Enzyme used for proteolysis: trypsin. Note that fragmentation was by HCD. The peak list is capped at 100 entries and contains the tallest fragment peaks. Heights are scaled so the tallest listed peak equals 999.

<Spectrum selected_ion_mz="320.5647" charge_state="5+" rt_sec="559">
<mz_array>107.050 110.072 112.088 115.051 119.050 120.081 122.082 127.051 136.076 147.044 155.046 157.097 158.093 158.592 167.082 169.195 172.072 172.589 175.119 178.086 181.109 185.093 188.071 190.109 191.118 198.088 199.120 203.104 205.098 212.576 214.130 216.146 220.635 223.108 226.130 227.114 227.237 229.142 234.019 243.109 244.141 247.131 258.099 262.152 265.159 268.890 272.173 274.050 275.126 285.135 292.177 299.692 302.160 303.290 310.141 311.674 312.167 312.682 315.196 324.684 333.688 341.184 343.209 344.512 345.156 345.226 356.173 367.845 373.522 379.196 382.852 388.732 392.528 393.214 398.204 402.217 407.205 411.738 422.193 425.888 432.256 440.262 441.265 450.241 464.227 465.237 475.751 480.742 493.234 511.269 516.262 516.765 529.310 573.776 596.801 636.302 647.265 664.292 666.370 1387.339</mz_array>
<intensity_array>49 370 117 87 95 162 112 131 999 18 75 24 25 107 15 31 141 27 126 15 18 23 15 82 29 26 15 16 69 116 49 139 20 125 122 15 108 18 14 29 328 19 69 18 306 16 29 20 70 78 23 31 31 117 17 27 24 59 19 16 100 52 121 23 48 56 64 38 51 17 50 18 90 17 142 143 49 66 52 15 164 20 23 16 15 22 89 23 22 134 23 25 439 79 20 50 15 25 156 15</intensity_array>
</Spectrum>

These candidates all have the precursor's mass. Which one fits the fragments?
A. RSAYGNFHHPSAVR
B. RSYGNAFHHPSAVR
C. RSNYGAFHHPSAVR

Option B. Matched b and y ions by option: 11 for A, 17 for B and 12 for C.

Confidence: 0.99
Ion assignments: y1 +R at 175.119, y3 +AV at 345.226, y4 +S at 432.256, y5 +P at 529.310, y5(2+) at 265.159, y6 +H at 666.370, y6(2+) at 333.688, y7(2+) +H at 402.217, y8(2+) +F at 475.751, y9(2+) +A at 511.269, y9(3+) at 341.184, y10(3+) +N at 379.196, y11(2+) +G at 596.801, y11(3+) at 398.204, b2 +RS at 244.141, b3 +Y at 407.205, b4 +G at 464.227, y1-NH3 at 158.093, y6-H2O(2+) at 324.684, y7-H2O(2+) at 393.214, b2-H2O at 226.130, b2-NH3 at 227.114, a2 at 216.146, internal PS-CO at 157.097, internal PS-H2O at 167.082, internal GN at 172.072, internal PS at 185.093, internal GNA at 243.109, internal HH-CO at 247.131, internal HH at 275.126, internal FH at 285.135, internal AFH at 356.173, internal FHH at 422.193, internal AFHH at 493.234, Imm-H at 110.072, Imm-R-NH3 at 112.088, Imm-F at 120.081, Imm-Y at 136.076